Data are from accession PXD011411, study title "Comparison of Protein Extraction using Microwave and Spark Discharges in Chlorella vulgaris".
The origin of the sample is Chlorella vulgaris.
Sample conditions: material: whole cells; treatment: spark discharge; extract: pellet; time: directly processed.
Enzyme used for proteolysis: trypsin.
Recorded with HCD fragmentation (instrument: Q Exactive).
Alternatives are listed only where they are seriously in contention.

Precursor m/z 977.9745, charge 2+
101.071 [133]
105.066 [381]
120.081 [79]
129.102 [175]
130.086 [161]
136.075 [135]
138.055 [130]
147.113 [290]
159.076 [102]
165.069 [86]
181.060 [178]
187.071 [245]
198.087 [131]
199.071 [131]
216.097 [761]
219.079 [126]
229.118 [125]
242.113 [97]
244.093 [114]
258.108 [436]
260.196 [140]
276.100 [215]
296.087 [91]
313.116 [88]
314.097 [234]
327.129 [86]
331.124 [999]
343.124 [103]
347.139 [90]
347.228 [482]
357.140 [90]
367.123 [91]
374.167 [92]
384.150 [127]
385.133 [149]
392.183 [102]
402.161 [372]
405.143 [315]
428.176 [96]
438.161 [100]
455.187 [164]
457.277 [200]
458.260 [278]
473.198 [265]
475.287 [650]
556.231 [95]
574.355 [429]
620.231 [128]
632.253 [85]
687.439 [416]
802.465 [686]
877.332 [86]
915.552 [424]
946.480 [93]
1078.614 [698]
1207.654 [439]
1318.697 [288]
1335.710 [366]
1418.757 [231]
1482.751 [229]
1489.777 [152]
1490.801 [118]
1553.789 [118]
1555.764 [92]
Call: SQDAAM[Oxidation]QEYIDLVQSLK (prob. 0.99)
Modified residues: oxidation on M6 | Molecular formula: C83H135N21O31S | Intensity explained: 85% | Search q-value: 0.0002 | From protein: ACB domain-containing protein (D9Q98_006846, A0A9D4YU83) | Residues: 67-83 | Organism: Chlorella vulgaris | Measured neutral mass: 1953.934 Da | Order not shown by the fragments: S1-Q2
Fragment annotation: 101.07: imm. Q, 129.10: y1-H2O+, 130.09: y1-NH3+, 136.08: imm. Y, 147.11: y1+, 159.08: DA-CO internal, 187.07: DA internal, 198.09: b2-H2O+, 199.07: b2-NH3+, 216.10: b2+, 219.08: AM[Oxidation] internal, 229.12: ID internal, 244.09: QD internal, 258.11: QE internal, 260.20: y2+, 276.10: M[Oxidation]Q internal, 313.12: b3-H2O+, 314.10: b3-NH3+, 331.12: b3+, 347.14: AM[Oxidation]Q internal, 347.23: y3+, 374.17: a4+, 384.15: b4-H2O+, 385.13: b4-NH3+, 392.18: YID internal, 402.16: b4+, 405.14: M[Oxidation]QE internal, 455.19: b5-H2O+, 457.28: y4-H2O+, 458.26: y4-NH3+, 473.20: b5+, 475.29: y4+, 556.23: b6-CH4SO+, 574.36: y5+, 620.23: b6+, 687.44: y6+, 802.47: y7+, 877.33: b8+, 915.55: y8+, 1078.61: y9+, 1207.65: y10+, 1318.70: y11-NH3+, 1335.71: y11+, 1418.76: y12-CH4SO+, 1482.75: y12+, 1553.79: y13+